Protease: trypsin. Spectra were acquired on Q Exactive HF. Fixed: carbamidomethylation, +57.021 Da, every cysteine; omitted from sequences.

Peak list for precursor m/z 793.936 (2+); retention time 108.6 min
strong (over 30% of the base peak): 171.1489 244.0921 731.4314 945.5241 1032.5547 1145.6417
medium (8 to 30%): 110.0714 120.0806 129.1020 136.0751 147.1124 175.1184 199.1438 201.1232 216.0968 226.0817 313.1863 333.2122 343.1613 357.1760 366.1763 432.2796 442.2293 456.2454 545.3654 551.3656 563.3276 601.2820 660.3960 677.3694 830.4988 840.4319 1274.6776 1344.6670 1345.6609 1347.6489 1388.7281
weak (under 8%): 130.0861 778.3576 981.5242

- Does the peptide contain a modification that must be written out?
  The answer is no.

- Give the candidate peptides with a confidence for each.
  #1 VVNELSDVADIVSVK (prob. 0.99)

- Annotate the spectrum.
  {"y1": 147.1124, "y3": 333.2122, "y4": 432.2796, "y5": 545.3654, "y6": 660.3960, "y7": 731.4314, "y8": 830.4988, "y9": 945.5241, "y10": 1032.5547, "y11": 1145.6417, "y12": 1274.6776, "y13": 1388.7281, "b2": 199.1438, "b3": 313.1863, "b4": 442.2293, "y1-H2O": 129.1020, "y1-NH3": 130.0861, "a2": 171.1489, "int(LS)": 201.1232, "int(NE-CO)": 216.0968, "int(NE-H2O)": 226.0817, "int(NE)": 244.0921, "int(VNE)": 343.1613, "int(NEL)": 357.1760, "int(VNEL)": 456.2454}